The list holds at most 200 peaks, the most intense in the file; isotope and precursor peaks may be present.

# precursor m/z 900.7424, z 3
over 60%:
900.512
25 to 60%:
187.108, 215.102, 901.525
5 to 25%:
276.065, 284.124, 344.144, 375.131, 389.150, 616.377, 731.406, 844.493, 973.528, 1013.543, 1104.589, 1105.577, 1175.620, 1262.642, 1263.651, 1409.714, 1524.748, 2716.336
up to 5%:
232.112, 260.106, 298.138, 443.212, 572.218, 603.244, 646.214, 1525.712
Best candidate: DVLDC[Carbamidomethyl]VVDEMDFSAMELDEALRK
Conf.: very high
Runners-up: none found
Modified residues: carbamidomethylation on C5 | Intensity explained: 56% | Backbone bonds with an ion: 12 of 22 | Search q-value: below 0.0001 | Measured neutral mass: 2699.205 Da | Residues the ladder does not order: D1-V2, L3-D4, V6-M10, E19-K23
Identified fragments: a2 (187.108), b2 (215.102), y11 (1262.642), y12 (1409.714), y8 (973.528), y5 (616.377), y9 (1104.589), y10 (1175.620), y11 13C (1263.651), y13 (1524.748), y6 (731.406), internal DC[Carbamidomethyl] (276.065), internal DC[Carbamidomethyl]V (375.131), y7 (844.493), internal VDE (344.144), internal LDC[Carbamidomethyl] (389.150), b4 (443.212), b5 (603.244), internal C[Carbamidomethyl]V (260.106), internal C[Carbamidomethyl]V-CO (232.112)

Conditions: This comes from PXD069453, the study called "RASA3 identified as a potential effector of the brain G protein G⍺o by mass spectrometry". Sample: Mus musculus. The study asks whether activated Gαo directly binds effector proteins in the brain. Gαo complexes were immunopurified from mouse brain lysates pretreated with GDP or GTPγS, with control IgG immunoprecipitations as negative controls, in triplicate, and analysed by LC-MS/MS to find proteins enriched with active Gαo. Conditions of this sample: material: whole brain lysate immunoprecipitate; treatment: anti-Gαo IP, GTPγS; dose: 100 µM nucleotide; extract: gel plug in-gel tryptic digest. For digestion, trypsin was used. MS instrument: Q Exactive Plus.